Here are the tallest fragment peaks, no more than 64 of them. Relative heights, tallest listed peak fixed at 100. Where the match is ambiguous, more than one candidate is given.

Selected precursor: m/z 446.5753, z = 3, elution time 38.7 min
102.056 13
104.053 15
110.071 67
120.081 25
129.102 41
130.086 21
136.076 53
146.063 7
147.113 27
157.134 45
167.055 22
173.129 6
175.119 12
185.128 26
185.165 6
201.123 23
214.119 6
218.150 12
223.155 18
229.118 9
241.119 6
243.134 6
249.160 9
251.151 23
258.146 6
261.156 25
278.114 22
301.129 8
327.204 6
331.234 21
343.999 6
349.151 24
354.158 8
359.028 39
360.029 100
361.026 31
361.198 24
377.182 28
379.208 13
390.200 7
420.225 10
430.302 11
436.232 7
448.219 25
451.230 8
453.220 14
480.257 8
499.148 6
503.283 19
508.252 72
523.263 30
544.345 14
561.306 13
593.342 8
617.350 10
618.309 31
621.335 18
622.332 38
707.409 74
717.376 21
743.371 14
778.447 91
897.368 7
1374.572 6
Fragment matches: y1 +K = 147.11; y2 +N = 261.16; y3 +E = 390.20; y4 +L = 503.28; y5 +D = 618.31; y6 +V = 717.38; y8++ +EI = 480.26; b2 +HI = 251.15; b3 +Q = 379.21; b4 +E = 508.25; b5 +I = 621.34; y1-H2O = 129.10; y1-NH3 = 130.09; b3-H2O = 361.20; a2 = 223.16; a5 = 593.34; imm E = 102.06; imm H = 110.07
Proposed sequence: HIQEIVDLENK (secure)
Chemical formula: C58H96N16O20 | Calculated monoisotopic mass: 1336.6987 Da | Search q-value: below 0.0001
Probably mixed in: IAYNVLAK (2+), giving b2 = 185.13; y2 = 218.15; y3 = 331.23; y4 = 430.30; y5 = 544.35; b5 = 561.31; y6 = 707.41; y7 = 778.45

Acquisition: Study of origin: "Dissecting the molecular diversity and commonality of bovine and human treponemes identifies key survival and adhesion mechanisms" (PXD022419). Recorded for this sample: organism: Treponema phagedenis; material: cell pellet. The protease here was trypsin. The instrument in this experiment was Q Exactive.